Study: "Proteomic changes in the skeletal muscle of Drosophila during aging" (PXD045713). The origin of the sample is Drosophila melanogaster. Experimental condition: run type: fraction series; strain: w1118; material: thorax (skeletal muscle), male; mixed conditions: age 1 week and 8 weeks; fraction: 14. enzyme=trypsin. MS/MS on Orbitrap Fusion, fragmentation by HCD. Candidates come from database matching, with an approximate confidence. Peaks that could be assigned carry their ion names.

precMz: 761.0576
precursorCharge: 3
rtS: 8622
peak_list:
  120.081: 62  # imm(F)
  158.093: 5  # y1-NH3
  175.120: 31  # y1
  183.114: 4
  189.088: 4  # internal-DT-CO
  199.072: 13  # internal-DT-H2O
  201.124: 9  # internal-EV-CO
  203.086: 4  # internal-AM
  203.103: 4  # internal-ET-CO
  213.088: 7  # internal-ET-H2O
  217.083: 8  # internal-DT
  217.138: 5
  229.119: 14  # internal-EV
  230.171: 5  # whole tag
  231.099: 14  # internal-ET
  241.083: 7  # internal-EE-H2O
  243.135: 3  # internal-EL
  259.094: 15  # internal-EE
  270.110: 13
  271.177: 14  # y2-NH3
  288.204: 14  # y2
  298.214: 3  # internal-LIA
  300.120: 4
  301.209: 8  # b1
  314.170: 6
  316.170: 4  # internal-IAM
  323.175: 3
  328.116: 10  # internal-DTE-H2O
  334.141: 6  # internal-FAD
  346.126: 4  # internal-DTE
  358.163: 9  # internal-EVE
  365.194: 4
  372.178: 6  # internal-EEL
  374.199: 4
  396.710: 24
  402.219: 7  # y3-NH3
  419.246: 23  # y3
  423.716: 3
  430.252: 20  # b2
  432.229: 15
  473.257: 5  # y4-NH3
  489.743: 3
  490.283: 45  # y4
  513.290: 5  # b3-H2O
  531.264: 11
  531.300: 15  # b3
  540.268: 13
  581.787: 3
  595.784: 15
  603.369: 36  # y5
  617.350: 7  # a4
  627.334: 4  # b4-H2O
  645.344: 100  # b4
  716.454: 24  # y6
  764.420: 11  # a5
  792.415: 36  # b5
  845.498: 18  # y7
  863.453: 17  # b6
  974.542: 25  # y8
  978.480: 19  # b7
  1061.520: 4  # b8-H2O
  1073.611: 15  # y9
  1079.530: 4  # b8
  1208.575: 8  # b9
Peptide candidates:
  (+229.16)-AETNFADTEVEELIAMLR	very high, 99%
Mods: a TMT 6/10/11-plex tag on the N-terminus; Elemental formula: C96[13C]4H162N23[15N]O34S; Calculated mass: 2280.1511 Da